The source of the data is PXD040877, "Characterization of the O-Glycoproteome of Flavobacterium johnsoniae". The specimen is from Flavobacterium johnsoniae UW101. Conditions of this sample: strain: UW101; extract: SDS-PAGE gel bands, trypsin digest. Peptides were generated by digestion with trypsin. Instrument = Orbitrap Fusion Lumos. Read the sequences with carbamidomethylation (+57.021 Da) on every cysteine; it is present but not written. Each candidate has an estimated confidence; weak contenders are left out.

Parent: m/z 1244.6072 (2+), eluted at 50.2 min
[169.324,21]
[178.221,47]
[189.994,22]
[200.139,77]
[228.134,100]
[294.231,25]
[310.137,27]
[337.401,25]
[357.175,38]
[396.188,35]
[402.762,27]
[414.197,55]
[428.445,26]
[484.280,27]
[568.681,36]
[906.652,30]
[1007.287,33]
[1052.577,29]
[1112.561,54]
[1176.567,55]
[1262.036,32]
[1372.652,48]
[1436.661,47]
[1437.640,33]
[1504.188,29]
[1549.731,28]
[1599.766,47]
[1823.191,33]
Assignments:
1176.567  y10
1436.661  y12 +ME
1549.731  y13 +L
228.134  b2 +NI
357.175  b3 +E
414.197  b4 +G
1052.577  b10
1112.561  y10-CH4SO
1372.652  y12-CH4SO
1599.766  y14-CH4SO
396.188  b4-H2O
200.139  a2
Assignment: NIEGINLANLMESAIENRPDM(ox)K [0.90]
Monoisotopic mass: 2487.2098 Da | Explained intensity: 57% | Source protein: Outer membrane efflux protein (Fjoh_4293, A5FBX4) | Residues: 224-245 | Precursor neutral mass: 2487.200 Da | Order not fixed by the main ion series: N1-I2, I5-N9, M11-E12, S13-K22